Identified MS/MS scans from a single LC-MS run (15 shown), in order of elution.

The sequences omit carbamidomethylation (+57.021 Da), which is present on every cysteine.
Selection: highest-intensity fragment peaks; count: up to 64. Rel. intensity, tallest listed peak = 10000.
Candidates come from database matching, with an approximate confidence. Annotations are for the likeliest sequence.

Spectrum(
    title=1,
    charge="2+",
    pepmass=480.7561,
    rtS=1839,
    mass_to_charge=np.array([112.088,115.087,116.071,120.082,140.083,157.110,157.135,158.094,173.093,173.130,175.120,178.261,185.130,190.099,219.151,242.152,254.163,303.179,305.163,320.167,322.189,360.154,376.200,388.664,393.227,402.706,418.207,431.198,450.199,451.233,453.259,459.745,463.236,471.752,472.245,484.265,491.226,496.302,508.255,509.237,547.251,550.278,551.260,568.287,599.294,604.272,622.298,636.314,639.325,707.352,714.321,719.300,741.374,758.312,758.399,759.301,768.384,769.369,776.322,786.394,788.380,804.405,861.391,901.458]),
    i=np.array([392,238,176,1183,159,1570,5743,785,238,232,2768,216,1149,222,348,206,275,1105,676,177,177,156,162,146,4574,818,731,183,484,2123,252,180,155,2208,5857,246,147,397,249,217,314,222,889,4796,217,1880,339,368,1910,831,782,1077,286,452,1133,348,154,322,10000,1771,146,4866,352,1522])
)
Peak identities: 175.120 -> y1 +R | 322.189 -> y2 +F | 393.227 -> y3 +A | 508.255 -> y4 +D | 636.314 -> y5 +Q | 707.352 -> y6 +A | 804.405 -> y7 +P | 402.706 -> y7²⁺ | 254.163 -> b2 +RP | 453.259 -> b4 +AQ | 568.287 -> b5 +D | 639.325 -> b6 +A | 320.167 -> b6²⁺ | 786.394 -> b7 +F | 157.110 -> y1-H2O | 158.094 -> y1-NH3 | 305.163 -> y2-NH3 | 376.200 -> y3-NH3 | 491.226 -> y4-NH3 | 550.278 -> b5-H2O | 551.260 -> b5-NH3 | 622.298 -> b6-NH3 | 768.384 -> b7-H2O | 769.369 -> b7-NH3 | 758.399 -> a7 | 471.752 -> prec-H2O²⁺ | 472.245 -> prec-NH3²⁺ | 112.088 -> imm(R-NH3) | 120.082 -> imm(F)
Shortlist:
1. RPAQDAFR [very strong]
Modifications: none
Theoretical neutral mass: 959.4937 Da
Intensity explained: 55%
From protein: Protein HflK (hflK, Q2K6H0)
Measured neutral mass: 959.498 Da

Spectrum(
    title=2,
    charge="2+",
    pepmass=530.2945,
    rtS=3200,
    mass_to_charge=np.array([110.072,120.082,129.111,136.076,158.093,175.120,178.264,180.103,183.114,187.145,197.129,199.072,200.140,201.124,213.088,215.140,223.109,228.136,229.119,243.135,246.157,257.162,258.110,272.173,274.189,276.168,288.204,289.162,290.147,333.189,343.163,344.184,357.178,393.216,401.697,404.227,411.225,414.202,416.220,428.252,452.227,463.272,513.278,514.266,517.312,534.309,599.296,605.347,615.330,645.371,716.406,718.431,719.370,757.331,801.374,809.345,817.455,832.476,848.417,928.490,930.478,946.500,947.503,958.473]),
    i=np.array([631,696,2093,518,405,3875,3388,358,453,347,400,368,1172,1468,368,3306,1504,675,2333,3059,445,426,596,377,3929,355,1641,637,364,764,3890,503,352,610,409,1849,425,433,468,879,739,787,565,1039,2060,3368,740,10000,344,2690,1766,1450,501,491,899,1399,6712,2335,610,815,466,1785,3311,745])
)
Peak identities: 175.120 -> y1 +R | 246.157 -> y2 +A | 333.189 -> y3 +S | 404.227 -> y4 +A | 517.312 -> y5 +L | 645.371 -> y6 +Q | 716.406 -> y7 +A | 817.455 -> y8 +T | 946.500 -> y9 +E | 243.135 -> b2 +IE | 344.184 -> b3 +T | 158.093 -> y1-NH3 | 928.490 -> y9-H2O | 215.140 -> a2
Shortlist:
1. IETAQLASAR [very strong]
Modifications: none
Theoretical neutral mass: 1058.5720 Da
Intensity explained: 33%
From protein: Hypothetical conserved protein (RHE_PD00007, Q8KKT4)
Measured neutral mass: 1058.574 Da

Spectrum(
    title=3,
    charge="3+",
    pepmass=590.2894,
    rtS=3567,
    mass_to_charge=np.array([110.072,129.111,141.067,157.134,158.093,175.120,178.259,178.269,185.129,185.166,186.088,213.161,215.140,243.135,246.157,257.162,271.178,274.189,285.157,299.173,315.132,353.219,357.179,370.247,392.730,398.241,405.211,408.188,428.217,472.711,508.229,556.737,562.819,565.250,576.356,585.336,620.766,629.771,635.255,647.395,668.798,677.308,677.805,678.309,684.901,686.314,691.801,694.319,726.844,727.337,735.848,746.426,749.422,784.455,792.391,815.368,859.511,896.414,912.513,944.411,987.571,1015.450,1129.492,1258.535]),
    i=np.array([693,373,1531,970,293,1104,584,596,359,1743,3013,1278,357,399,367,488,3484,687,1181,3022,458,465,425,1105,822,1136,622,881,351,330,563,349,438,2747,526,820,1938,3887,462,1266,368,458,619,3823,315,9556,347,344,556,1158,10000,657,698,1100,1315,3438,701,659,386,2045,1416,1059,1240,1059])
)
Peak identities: 175.120 -> y1 +R | 405.211 -> y3 +TE | 678.309 -> y6 +GSE | 815.368 -> y7 +H | 408.188 -> y7²⁺ | 944.411 -> y8 +E | 472.711 -> y8²⁺ | 1015.450 -> y9 +A | 508.229 -> y9²⁺ | 1129.492 -> y10 +N | 565.250 -> y10²⁺ | 1258.535 -> y11 +E | 629.771 -> y11²⁺ | 686.314 -> y12²⁺ +L | 735.848 -> y13²⁺ +V | 792.391 -> y14²⁺ +I | 186.088 -> b3 +GGA | 299.173 -> b4 +I | 398.241 -> b5 +V | 556.737 -> y10-NH3²⁺ | 620.766 -> y11-H2O²⁺ | 677.308 -> y12-H2O²⁺ | 677.805 -> y12-NH3²⁺ | 726.844 -> y13-H2O²⁺ | 727.337 -> y13-NH3²⁺ | 158.093 -> a3 | 271.178 -> a4 | 370.247 -> a5 | 157.134 -> AI-CO internal | 185.129 -> AI internal | 185.166 -> IV-CO internal | 213.161 -> IV internal | 215.140 -> LE-CO internal | 243.135 -> LE internal | 315.132 -> ENA internal | 357.179 -> LEN internal | 428.217 -> LENA internal | 110.072 -> imm(H)
Shortlist:
1. GGAIVLENAEHGSETER [very strong]
Modifications: none
Theoretical neutral mass: 1767.8388 Da
Intensity explained: 79%
From protein: Probable adenylate cyclase protein (RHE_CH02493, Q2K7B6)
Measured neutral mass: 1767.846 Da

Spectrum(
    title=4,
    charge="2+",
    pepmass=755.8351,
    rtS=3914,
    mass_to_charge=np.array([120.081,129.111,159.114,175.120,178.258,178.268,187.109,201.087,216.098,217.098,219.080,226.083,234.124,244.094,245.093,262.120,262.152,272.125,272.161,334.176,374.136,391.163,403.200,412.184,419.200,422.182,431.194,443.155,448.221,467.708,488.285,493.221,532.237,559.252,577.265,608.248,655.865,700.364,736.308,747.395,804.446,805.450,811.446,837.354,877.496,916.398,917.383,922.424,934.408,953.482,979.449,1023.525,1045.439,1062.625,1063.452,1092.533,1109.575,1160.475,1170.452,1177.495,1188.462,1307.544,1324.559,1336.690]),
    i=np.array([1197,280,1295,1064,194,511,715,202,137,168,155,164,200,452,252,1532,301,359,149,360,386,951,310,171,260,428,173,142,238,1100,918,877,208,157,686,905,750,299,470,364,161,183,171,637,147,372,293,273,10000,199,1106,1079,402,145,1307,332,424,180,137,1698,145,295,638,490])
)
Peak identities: 175.120 -> y1 +R | 262.152 -> y2 +S | 422.182 -> y3 +C | 493.221 -> y4 +A | 608.248 -> y5 +D | 736.308 -> y6 +Q | 837.354 -> y7 +T | 934.408 -> y8 +P | 467.708 -> y8²⁺ | 1063.452 -> y9 +E | 1177.495 -> y10 +N | 1324.559 -> y11 +F | 187.109 -> b2 +SV | 334.176 -> b3 +F | 448.221 -> b4 +N | 577.265 -> b5 +E | 916.398 -> y8-H2O | 917.383 -> y8-NH3 | 1045.439 -> y9-H2O | 1160.475 -> y10-NH3 | 1307.544 -> y11-NH3 | 431.194 -> b4-NH3 | 559.252 -> b5-H2O | 159.114 -> a2 | 216.098 -> NE-CO internal | 226.083 -> NE-H2O internal | 234.124 -> FN-CO internal | 244.094 -> NE internal | 262.120 -> FN internal | 391.163 -> FNE internal | 120.081 -> imm(F)
Shortlist:
1. SVFNEPTQDACSR [very strong]
Modifications: only the fixed ones
Theoretical neutral mass: 1509.6518 Da
Intensity explained: 73%
From protein: Probable glycosyl hydrolase, lysozyme protein (RHE_CH01426, Q2KAA7)
Measured neutral mass: 1509.656 Da

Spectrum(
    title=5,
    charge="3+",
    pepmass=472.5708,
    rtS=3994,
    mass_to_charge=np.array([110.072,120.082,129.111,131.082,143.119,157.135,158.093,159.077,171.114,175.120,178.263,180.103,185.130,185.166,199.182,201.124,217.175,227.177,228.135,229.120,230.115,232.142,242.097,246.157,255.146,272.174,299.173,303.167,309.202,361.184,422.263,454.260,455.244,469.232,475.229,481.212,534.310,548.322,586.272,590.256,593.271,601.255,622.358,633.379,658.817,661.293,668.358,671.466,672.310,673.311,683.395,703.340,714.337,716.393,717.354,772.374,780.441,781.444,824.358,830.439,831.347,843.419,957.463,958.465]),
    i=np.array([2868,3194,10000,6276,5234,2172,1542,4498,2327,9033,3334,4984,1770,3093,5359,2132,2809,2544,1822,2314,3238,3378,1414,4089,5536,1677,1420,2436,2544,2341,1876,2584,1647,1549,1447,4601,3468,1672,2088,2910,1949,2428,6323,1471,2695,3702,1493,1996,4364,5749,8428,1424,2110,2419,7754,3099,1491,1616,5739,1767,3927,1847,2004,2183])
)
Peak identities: 175.120 -> y1 +R | 232.142 -> y2 +G | 661.293 -> y6 | 824.358 -> y7 +Y | 481.212 -> y8²⁺ +H | 658.817 -> y11²⁺ +LEL | 158.093 -> y1-NH3 | 593.271 -> y10-H2O²⁺ | 185.166 -> a2 | 110.072 -> imm(H)
Shortlist:
1. VLELHYGDEQGR [very strong]
Modifications: none
Theoretical neutral mass: 1414.6841 Da
Intensity explained: 19%
From protein: Probable transcriptional regulator protein (RHE_CH00129, Q2KDY2)
Measured neutral mass: 1414.691 Da

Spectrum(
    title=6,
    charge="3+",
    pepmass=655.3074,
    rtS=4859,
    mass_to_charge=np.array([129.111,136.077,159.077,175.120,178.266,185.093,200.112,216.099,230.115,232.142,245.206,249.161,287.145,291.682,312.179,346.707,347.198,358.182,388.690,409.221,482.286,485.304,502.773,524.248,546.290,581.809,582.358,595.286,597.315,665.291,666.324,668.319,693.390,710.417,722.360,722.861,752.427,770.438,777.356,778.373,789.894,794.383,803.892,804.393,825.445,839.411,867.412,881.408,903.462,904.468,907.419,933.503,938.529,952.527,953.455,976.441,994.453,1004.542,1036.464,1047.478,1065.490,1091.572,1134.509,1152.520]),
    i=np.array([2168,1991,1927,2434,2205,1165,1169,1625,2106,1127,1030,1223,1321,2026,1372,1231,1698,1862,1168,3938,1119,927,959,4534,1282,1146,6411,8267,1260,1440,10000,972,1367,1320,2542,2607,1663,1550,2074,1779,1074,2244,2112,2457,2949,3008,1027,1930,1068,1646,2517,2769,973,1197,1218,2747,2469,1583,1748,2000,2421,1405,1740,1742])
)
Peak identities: 175.120 -> y1 +R | 409.221 -> y3 +FS | 524.248 -> y4 +D | 595.286 -> y5 +A | 666.324 -> y6 +A | 794.383 -> y7 +Q | 881.408 -> y8 +S | 867.412 -> y16²⁺ | 777.356 -> y7-NH3 | 388.690 -> y7-H2O²⁺ | 665.291 -> b6-H2O | 778.373 -> b7-H2O | 907.419 -> b8-H2O | 994.453 -> b9-H2O | 1065.490 -> b10-H2O | 1152.520 -> b11-H2O
Shortlist:
1. ETSEVHIESASQAADFSR [strong]
Modifications: none
Theoretical neutral mass: 1962.8919 Da
Intensity explained: 37%
From protein: Hypothetical conserved protein (RHE_CH01819, Q2K974)
Measured neutral mass: 1962.900 Da

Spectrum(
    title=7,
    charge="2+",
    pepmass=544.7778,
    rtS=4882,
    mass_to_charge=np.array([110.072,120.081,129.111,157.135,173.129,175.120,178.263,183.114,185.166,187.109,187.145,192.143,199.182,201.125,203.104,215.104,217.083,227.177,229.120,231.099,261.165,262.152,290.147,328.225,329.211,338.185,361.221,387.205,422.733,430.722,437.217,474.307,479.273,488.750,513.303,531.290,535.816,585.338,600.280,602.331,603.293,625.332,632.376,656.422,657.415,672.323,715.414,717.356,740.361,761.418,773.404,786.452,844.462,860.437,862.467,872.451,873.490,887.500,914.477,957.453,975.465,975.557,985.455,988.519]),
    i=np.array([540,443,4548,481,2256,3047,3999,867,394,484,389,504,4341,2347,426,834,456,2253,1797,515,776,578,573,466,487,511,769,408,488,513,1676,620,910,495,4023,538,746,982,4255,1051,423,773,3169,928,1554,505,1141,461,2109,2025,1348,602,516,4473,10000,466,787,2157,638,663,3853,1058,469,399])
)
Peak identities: 175.120 -> y1 +R | 585.338 -> y5 | 860.437 -> y8 +GM(+15.99)A | 430.722 -> y8²⁺ | 975.465 -> y9 +D | 229.120 -> b2 +LD | 957.453 -> y9-H2O | 201.125 -> a2
Shortlist:
1. LDGM(+15.99)APALER [strong]
Modifications: oxidation on M4
Theoretical neutral mass: 1087.5332 Da
Intensity explained: 19%
From protein: Cytochrome P450 monooxygenase protein (RHE_PD00251, Q8KLD8)
Measured neutral mass: 1087.541 Da

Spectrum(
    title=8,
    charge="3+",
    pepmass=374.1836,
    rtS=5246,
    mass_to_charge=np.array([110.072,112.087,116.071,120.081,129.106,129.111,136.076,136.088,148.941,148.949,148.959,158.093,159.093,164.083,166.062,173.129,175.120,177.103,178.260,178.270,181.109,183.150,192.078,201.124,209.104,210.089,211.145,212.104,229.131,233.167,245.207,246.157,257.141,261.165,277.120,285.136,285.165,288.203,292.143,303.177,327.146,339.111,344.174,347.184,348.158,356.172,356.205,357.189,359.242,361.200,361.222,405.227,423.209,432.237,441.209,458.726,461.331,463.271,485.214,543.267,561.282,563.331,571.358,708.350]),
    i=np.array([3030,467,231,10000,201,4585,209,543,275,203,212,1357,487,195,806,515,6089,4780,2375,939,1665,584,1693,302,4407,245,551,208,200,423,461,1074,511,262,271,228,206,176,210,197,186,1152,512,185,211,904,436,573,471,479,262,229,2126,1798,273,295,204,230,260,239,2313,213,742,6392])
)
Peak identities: 175.120 -> y1 +R | 361.200 -> y2 +W | 432.237 -> y3 +A | 561.282 -> y4 +E | 708.350 -> y5 +F | 423.209 -> y6²⁺ +H | 458.726 -> y7²⁺ +A | 158.093 -> y1-NH3 | 344.174 -> y2-NH3 | 543.267 -> y4-H2O | 177.103 -> a2 | 181.109 -> AH-CO internal | 209.104 -> AH internal | 257.141 -> HF-CO internal | 277.120 -> FE internal | 285.136 -> HF internal | 348.158 -> FEA internal | 356.172 -> FAH internal | 485.214 -> AHFE internal | 110.072 -> imm(H) | 112.087 -> imm(R-NH3) | 120.081 -> imm(F) | 159.093 -> imm(W)
Shortlist:
1. GFAHFEAWR [very strong]
Modifications: none
Theoretical neutral mass: 1119.5250 Da
Intensity explained: 68%
From protein: ABC transporter, ATP-binding protein (RHE_CH04031, Q2K311)
Measured neutral mass: 1119.529 Da

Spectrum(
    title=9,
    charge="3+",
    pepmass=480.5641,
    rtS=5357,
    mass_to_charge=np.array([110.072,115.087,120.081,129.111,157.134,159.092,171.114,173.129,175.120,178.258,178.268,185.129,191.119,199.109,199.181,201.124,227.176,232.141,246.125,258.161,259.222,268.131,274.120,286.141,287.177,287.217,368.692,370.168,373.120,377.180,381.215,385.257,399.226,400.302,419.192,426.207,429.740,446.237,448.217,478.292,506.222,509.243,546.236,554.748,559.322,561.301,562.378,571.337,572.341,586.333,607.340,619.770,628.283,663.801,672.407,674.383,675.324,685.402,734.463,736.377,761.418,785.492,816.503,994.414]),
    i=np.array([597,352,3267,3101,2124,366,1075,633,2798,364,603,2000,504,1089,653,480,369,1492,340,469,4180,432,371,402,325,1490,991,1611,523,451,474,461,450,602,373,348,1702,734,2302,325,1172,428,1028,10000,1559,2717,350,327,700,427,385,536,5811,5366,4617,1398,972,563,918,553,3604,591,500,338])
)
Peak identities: 175.120 -> y1 +R | 478.292 -> y3 +FR | 607.340 -> y4 +E | 736.377 -> y5 +E | 368.692 -> y5²⁺ | 426.207 -> y6²⁺ +D | 506.222 -> y7²⁺ +C | 554.748 -> y8²⁺ +P | 370.168 -> y8³⁺ | 628.283 -> y9²⁺ +F | 419.192 -> y9³⁺ | 663.801 -> y10²⁺ +A | 185.129 -> b2 +IA | 994.414 -> y7-NH3 | 546.236 -> y8-NH3²⁺ | 619.770 -> y9-NH3²⁺ | 157.134 -> a2 | 373.120 -> PCD internal | 120.081 -> imm(F)
Shortlist:
1. IAFPCDEEFRR [very strong]
Modifications: only the fixed ones
Theoretical neutral mass: 1438.6663 Da
Intensity explained: 46%
From protein: Hypothetical conserved protein (RHE_CH02646, Q2K6W9)
Measured neutral mass: 1438.670 Da

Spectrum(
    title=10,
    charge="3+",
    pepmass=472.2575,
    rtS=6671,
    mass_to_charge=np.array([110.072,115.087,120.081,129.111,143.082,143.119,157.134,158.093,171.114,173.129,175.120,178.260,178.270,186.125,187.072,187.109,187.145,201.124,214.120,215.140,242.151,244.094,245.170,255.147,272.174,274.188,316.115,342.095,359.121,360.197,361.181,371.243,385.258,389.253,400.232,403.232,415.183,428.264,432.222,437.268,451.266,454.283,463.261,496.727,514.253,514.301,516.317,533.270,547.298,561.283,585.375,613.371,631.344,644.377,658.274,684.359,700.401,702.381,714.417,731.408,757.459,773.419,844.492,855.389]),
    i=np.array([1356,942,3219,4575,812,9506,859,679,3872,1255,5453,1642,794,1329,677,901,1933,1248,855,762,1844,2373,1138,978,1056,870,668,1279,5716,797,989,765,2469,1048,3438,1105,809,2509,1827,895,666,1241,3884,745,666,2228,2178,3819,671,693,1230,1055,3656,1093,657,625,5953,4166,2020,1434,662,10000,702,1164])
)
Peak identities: 175.120 -> y1 +R | 361.181 -> y3 +AD | 432.222 -> y4 +A | 533.270 -> y5 +T | 731.408 -> y7 +VV | 171.114 -> b2 +GL | 684.359 -> b7 | 158.093 -> y1-NH3 | 143.119 -> a2 | 316.115 -> GEE internal | 415.183 -> VGEE internal
Shortlist:
1. GLVGEEVVVTAADR [strong]
Modifications: none
Theoretical neutral mass: 1413.7464 Da
Intensity explained: 23%
From protein: Succinyl-diaminopimelate desuccinylase protein (dapE1, Q2KDW3)
Measured neutral mass: 1413.751 Da

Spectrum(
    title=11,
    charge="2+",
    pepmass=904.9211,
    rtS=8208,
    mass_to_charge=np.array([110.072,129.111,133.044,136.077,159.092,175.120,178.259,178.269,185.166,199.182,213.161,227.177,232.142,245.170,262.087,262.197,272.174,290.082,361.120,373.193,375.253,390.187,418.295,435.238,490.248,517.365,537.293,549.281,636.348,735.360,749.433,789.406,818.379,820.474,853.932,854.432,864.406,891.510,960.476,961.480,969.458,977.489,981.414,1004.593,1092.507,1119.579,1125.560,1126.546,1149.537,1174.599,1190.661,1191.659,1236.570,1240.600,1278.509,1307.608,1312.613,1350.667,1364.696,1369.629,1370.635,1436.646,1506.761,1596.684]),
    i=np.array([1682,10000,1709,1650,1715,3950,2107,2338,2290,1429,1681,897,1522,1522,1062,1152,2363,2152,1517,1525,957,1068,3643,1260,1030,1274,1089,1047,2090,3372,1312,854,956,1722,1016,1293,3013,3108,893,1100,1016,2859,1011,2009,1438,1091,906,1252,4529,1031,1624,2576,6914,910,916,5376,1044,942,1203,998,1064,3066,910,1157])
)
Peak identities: 175.120 -> y1 +R | 272.174 -> y2 +P | 435.238 -> y3 +Y | 549.281 -> y4 +N | 735.360 -> y5 +W | 864.406 -> y6 +E | 977.489 -> y7 +I | 1092.507 -> y8 +D | 1149.537 -> y9 +G | 1236.570 -> y10 +S | 1307.608 -> y11 +A | 1436.646 -> y12 +E | 1596.684 -> y13 +C | 213.161 -> b2 +VL | 373.193 -> b3 +C | 185.166 -> a2 | 262.087 -> CE-CO internal | 290.082 -> CE internal | 361.120 -> CEA internal | 133.044 -> imm(C(cam)) | 136.077 -> imm(Y) | 159.092 -> imm(W)
Shortlist:
1. VLCEASGDIEWNYPR [very strong]
Modifications: only the fixed ones
Theoretical neutral mass: 1807.8199 Da
Intensity explained: 46%
From protein: Ferredoxin-like protein (RHE_PD00227, Q79BF0)
Measured neutral mass: 1807.828 Da

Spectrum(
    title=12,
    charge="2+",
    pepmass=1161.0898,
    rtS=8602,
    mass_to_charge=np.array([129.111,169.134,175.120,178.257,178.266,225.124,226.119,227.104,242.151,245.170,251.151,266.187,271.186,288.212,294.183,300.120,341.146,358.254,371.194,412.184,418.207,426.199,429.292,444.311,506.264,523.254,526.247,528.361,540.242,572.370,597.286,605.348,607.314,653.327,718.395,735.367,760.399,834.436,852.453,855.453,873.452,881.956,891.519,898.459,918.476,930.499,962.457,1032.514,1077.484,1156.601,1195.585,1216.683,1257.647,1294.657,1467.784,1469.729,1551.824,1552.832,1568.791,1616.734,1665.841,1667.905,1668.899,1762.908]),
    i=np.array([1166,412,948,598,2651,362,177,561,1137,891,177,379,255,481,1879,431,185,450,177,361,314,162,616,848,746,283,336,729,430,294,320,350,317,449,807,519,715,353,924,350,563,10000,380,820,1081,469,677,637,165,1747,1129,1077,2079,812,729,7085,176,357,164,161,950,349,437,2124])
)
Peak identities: 175.120 -> y1 +R | 418.207 -> y3 +NE | 760.399 -> y7 | 930.499 -> y9 +AV | 1156.601 -> y11 +PE | 1257.647 -> y12 +T | 1469.729 -> y14 +PD | 735.367 -> y14²⁺ | 1568.791 -> y15 +V | 1665.841 -> y16 +P | 1762.908 -> y17 +P | 881.956 -> y17²⁺ | 242.151 -> b2 +LQ | 852.453 -> b8 | 225.124 -> b2-NH3 | 834.436 -> b8-H2O | 227.104 -> EP internal | 294.183 -> PPV internal | 506.264 -> PPVPD internal | 607.314 -> PPVPDT internal
Shortlist:
1. LQSTEPPVPDTPEAVSAALNER [very strong]
Modifications: none
Theoretical neutral mass: 2320.1547 Da
Intensity explained: 58%
From protein: Hypothetical conserved protein (RHE_PD00232, Q8KLC1)
Measured neutral mass: 2320.165 Da

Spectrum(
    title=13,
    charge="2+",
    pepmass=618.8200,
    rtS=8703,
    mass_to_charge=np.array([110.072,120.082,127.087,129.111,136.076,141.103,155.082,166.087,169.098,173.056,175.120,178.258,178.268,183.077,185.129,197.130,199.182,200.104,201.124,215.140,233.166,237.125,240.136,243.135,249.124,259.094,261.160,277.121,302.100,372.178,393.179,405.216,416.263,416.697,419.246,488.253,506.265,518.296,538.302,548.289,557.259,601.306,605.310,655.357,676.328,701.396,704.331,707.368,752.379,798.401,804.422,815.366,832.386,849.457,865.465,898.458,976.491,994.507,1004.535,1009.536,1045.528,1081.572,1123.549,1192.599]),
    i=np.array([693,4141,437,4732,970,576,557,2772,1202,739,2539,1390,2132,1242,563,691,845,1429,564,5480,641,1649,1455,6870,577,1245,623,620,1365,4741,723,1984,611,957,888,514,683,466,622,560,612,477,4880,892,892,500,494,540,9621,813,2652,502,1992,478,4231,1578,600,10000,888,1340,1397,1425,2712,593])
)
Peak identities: 175.120 -> y1 +R | 419.246 -> y3 +ML | 548.289 -> y4 +E | 605.310 -> y5 +G | 752.379 -> y6 +F | 865.465 -> y7 +I | 994.507 -> y8 +E | 1123.549 -> y9 +E | 243.135 -> b2 +IE | 372.178 -> b3 +E | 976.491 -> y8-H2O | 215.140 -> a2 | 233.166 -> IF-CO internal | 259.094 -> EE internal | 261.160 -> IF internal | 120.082 -> imm(F)
Shortlist:
1. IEEIFGEMLR [very strong]
Modifications: none
Theoretical neutral mass: 1235.6220 Da
Intensity explained: 54%
From protein: Uncharacterized protein (NXC12_PC00129, A0AAN1BK64)
Measured neutral mass: 1235.625 Da

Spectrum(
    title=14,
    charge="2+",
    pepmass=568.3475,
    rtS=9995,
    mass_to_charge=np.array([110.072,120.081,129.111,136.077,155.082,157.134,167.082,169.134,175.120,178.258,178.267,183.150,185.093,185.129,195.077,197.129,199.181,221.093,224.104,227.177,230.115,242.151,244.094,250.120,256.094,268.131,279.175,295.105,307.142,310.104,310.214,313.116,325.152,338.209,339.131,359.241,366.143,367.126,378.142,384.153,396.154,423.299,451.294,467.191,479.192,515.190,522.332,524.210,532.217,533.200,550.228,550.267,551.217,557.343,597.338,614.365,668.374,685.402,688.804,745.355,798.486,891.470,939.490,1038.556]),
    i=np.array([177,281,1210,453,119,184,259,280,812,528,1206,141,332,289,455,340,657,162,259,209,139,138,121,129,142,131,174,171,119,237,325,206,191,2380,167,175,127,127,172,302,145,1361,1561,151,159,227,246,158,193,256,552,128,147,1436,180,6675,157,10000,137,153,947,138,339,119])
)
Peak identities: 175.120 -> y1 +R | 359.241 -> y3 +AL | 557.343 -> y5 +PT | 279.175 -> y5²⁺ | 614.365 -> y6 +G | 685.402 -> y7 +A | 798.486 -> y8 +I | 338.209 -> b3 +(-17.03)-QIL | 451.294 -> b4 +I | 522.332 -> b5 +A | 597.338 -> y6-NH3 | 668.374 -> y7-NH3 | 197.129 -> a2 | 310.214 -> a3 | 423.299 -> a4 | 155.082 -> GP internal | 157.134 -> IA-CO internal | 185.129 -> IA internal | 199.181 -> IL-CO internal | 227.177 -> IL internal | 242.151 -> IAG internal
Shortlist:
1. (-17.03)-QILIAGPTALR [very strong]
Modifications: cyclisation to pyroglutamate on the N-terminus
Theoretical neutral mass: 1134.6761 Da
Intensity explained: 72%
From protein: ABC transporter protein (RHE_CH02346, Q2K7R0)
Measured neutral mass: 1134.680 Da

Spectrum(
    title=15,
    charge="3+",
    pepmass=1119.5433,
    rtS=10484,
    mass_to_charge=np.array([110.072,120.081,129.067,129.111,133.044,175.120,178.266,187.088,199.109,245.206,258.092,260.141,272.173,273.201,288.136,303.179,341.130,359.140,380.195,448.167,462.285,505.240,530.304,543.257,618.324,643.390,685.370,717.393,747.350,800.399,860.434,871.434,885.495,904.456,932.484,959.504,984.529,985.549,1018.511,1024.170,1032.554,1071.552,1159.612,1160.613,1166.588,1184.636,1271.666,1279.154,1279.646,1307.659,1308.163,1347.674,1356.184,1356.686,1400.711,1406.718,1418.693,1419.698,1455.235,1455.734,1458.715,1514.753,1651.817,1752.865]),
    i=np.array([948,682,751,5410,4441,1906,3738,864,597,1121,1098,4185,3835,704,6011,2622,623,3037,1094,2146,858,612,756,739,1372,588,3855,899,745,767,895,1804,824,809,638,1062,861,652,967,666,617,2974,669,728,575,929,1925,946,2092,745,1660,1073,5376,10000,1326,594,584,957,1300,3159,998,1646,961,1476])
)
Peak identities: 175.120 -> y1 +R | 685.370 -> y5 | 800.399 -> y6 +D | 871.434 -> y7 +A | 984.529 -> y8 +I | 1071.552 -> y9 +S | 1184.636 -> y10 +I | 1271.666 -> y11 +S | 1400.711 -> y12 +E | 1514.753 -> y13 +N | 1651.817 -> y14 +H | 1752.865 -> y15 +T | 1166.588 -> y20²⁺ | 1279.154 -> y22²⁺ +PQ | 1307.659 -> y23²⁺ +G | 1356.184 -> y24²⁺ +P | 1406.718 -> y25²⁺ +T | 1455.235 -> y26²⁺ +P | 288.136 -> b2 +TW | 448.167 -> b3 +C | 1347.674 -> y24-NH3²⁺ | 260.141 -> a2 | 199.109 -> PT internal | 258.092 -> CP internal | 341.130 -> CPT-H2O internal | 359.140 -> CPT internal | 380.195 -> PGPQ internal | 543.257 -> PGPQY internal | 110.072 -> imm(H) | 120.081 -> imm(F) | 133.044 -> imm(C(cam)) | 1279.646 -> y22²⁺ 13C | 1308.163 -> y23²⁺ 13C | 1356.686 -> y24²⁺ 13C | 1455.734 -> y26²⁺ 13C
Shortlist:
1. TWCPTPGPQYGFLVTHNESISIADYFTVR [very strong]
Modifications: only the fixed ones
Theoretical neutral mass: 3355.5972 Da
Intensity explained: 67%
From protein: Homospermidine synthase protein (hss, Q2K4C7)
Measured neutral mass: 3355.608 Da

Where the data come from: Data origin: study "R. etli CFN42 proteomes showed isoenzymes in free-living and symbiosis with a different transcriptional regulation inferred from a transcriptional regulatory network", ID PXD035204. The sample under study is from Rhizobium etli CFN 42. Conditions of this sample: strain: CFN42; material: bacteroids from root nodules; setting: symbiosis with Phaseolus vulgaris; time: 18 days post-inoculation. The proteins were cleaved with trypsin. The mass spectrometer used was LTQ, with HCD as the fragmentation method.